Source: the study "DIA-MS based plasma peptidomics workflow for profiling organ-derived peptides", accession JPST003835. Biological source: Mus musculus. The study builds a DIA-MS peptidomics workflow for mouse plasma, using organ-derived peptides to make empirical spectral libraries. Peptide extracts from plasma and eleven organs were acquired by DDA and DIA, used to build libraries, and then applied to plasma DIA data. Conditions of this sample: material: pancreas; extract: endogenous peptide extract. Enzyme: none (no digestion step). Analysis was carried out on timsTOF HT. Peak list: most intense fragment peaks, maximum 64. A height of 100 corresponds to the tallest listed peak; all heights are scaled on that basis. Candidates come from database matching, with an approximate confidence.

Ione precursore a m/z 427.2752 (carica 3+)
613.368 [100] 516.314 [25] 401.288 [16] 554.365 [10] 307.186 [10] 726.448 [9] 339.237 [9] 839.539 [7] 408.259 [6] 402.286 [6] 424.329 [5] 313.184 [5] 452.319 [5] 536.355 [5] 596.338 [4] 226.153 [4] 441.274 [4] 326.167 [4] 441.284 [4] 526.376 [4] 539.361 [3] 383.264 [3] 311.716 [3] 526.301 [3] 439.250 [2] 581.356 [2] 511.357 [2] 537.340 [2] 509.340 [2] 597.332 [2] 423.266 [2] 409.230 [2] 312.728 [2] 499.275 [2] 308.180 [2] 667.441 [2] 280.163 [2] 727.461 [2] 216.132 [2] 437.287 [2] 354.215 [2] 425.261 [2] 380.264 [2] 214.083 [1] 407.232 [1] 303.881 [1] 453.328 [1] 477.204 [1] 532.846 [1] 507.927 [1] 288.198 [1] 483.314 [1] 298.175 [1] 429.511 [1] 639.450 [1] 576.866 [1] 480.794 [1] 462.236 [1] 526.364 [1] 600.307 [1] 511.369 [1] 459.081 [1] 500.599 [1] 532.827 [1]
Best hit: KSPKILPDILR
Assignment confidence: confident, 99%
PTMs: none
Formula: C59H106N16O15
Calculated mass: 1278.8024 Da
Explained intensity: 71%
Cleavages seen: 8 of 10
Protein: Cystathionine beta-synthase (Cbs, Q91WT9)
Position in protein: 69-79
Order taken from the database: K1-S2, L10-R11
Fragment annotation: b2 = 216.13 | int. PK = 226.15 | y2 = 288.20 | y5^2+ = 307.19 | b3 = 313.18 | int. PKI = 339.24 | y3 = 401.29 | b4-H2O = 423.27 | b4 = 441.28 | int. PKIL = 452.32 | y4 = 516.31 | y9^2+ = 532.85 | b5-H2O = 536.36 | b5-NH3 = 537.34 | b5 = 554.37 | y5-NH3 = 596.34 | y5 = 613.37 | a6 = 639.45 | b6 = 667.44 | y6 = 726.45 | y7 = 839.54